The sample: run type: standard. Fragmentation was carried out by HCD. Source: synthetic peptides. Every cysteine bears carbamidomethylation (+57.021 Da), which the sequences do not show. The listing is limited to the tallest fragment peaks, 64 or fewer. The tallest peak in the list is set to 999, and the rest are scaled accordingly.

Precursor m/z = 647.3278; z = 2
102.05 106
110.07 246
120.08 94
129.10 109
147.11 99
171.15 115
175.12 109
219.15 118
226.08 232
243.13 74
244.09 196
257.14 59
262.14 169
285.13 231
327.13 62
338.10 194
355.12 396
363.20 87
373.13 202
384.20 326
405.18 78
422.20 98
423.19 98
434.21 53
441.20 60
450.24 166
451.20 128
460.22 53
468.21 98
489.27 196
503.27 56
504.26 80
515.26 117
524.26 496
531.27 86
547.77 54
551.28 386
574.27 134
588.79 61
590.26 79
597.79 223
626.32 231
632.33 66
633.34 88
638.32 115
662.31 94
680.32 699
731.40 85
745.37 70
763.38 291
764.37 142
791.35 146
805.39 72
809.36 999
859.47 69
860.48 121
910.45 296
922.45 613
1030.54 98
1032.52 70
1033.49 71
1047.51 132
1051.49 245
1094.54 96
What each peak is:
147.11 y1 +K
262.14 y2 +D
489.27 y5 +GGL
626.32 y6 +H
763.38 y7 +H
910.45 y8 +F
1047.51 y9 +H
524.26 y9^2
597.79 y10^2 +F
384.20 b3 +VFH
531.27 b4 +F
805.39 b6 +HH
460.22 b8^2 +GG
1032.52 b9 +L
574.27 b10^2 +D
129.10 y1-H2O
745.37 y7-H2O
515.26 y9-H2O^2
588.79 y10-H2O^2
219.15 a2
638.32 precursor-H2O^2
110.07 imm H
120.08 imm F
Candidate: VFHFHHGGLDK
Probability: 99%
Close rivals: none
Modifications: none; Chemical formula: C61H84N18O14; Monoisotopic mass: 1292.6414 Da; Bond coverage: 9 of 10; Order not fixed by the main ion series: none
Apparently also in the isolation window: ENELEETSTSR, charge 2, m/z 647.79; its peaks: y1 175.12, b2 244.09, y3 363.20, b3 373.13, y5 551.28, y6 680.32, y7 809.36, y8 922.45, y9 1051.49